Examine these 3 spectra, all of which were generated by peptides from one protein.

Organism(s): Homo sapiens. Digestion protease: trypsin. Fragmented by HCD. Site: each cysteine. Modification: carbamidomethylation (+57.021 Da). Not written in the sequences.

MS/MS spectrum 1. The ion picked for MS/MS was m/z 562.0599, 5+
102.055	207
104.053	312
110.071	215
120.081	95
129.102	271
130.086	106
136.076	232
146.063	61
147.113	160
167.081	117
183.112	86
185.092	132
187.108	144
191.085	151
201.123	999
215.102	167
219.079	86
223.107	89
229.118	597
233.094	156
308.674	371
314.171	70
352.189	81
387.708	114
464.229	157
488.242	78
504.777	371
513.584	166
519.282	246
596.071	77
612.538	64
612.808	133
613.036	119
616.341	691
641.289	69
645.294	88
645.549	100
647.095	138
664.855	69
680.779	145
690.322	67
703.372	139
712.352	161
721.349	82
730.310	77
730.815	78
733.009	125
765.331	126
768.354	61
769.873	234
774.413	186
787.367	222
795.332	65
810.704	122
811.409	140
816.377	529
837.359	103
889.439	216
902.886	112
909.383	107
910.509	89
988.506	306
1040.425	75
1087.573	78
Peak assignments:
mz,ion
102.06,imm. E
104.05,imm. M
110.07,imm. H
129.10,y1-H2O
130.09,y1-NH3
136.08,imm. Y
147.11,y1
167.08,int. SP-H2O
185.09,int. SP
187.11,int. VD-CO
191.09,int. MS-CO
201.12,a2
215.10,int. VD
219.08,int. MS
229.12,b2
308.67,y5++
314.17,int. VVD
352.19,y6++
387.71,y7++
513.58,y14+++
616.34,y5
690.32,y18+++
703.37,y6
721.35,y13++
733.01,y19+++
769.87,y14++
774.41,y7
787.37,y20+++
816.38,y21+++
889.44,y8
988.51,y9
1087.57,y10
Possible sequences:
1. VEMSYQRMENPGCHVVDASPSREK (0.99)

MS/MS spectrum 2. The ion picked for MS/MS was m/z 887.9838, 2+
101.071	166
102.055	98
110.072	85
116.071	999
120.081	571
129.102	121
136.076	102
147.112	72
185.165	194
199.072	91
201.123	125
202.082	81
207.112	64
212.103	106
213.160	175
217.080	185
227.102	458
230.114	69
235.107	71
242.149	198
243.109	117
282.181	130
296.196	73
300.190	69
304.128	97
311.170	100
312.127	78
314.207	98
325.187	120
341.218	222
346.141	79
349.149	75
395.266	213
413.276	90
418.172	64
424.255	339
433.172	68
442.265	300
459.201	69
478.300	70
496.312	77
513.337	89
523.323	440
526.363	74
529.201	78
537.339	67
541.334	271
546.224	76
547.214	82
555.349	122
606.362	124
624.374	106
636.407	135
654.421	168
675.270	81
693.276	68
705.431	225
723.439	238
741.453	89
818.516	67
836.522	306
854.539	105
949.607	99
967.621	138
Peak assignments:
mz,ion
101.07,imm. Q
102.06,imm. E
116.07,y1
120.08,imm. F
185.17,a2
199.07,int. SE-H2O
201.12,int. TV
202.08,int. NS
207.11,int. SF-CO
212.10,int. QT-H2O
213.16,b2
217.08,int. SE
227.10,y2-H2O
230.11,int. QT
235.11,int. SF
242.15,int. LQ
243.11,int. QN
282.18,int. VLS-H2O
296.20,int. TVL-H2O
300.19,int. VLS
314.21,int. TVL
341.22,b3
349.15,int. NSF
413.28,int. VLSL
424.26,b4-H2O
442.27,b4
513.34,a5
523.32,b5-H2O
541.33,b5
636.41,b6-H2O
654.42,b6
723.44,b7-H2O
741.45,b7
836.52,b8-H2O
854.54,b8
949.61,b9-H2O
967.62,b9
Possible sequences:
1. VLQTVLSLIQNSFSEP (0.99)

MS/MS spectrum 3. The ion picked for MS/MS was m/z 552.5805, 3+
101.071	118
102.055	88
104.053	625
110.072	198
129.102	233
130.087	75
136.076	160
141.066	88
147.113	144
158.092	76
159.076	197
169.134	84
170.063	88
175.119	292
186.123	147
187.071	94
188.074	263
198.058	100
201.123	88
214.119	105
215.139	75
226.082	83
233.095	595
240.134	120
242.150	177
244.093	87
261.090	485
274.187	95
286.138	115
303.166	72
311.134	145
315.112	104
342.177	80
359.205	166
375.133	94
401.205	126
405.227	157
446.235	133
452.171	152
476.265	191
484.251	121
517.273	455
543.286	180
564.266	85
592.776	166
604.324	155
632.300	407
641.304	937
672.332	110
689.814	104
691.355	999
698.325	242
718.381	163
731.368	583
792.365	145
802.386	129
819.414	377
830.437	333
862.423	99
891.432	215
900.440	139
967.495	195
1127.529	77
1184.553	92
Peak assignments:
mz,ion
102.06,imm. E
104.05,imm. M
110.07,imm. H
141.07,int. AS-H2O
158.09,y1-NH3
159.08,int. AS
175.12,y1
187.07,int. DA
226.08,int. EN-H2O
233.10,a2
244.09,int. EN
261.09,b2
315.11,int. PGC
342.18,y3-NH3
359.21,y3
375.13,b3
446.24,y4
452.17,int. PGCH
484.25,y9++
517.27,y5
564.27,y10++
592.78,y11++
632.30,y6
641.30,y12++
689.81,y13-NH3++
698.33,y13++
731.37,y7
830.44,y8
967.50,y9
1127.53,y10
1184.55,y11
Possible sequences:
1. MENPGCHVVDASPSR (0.99)
Likely interfering peptide: GDLQSQAMVR/2 at m/z 552.78, with y2 274.19, b3 286.14, y3 405.23, y4 476.27, y5 604.32, y6 691.36, y7 819.41

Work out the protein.
UMP-CMP kinase 2, mitochondrial (CMPK2, Q5EBM0).

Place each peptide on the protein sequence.
VEMSYQRMENPGCHVVDASPSREK (410-433), MENPGCHVVDASPSR (417-431), VLQTVLSLIQNSFSEP (434-449).

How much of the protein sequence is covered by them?
That is 40 of 449 residues, so 9%.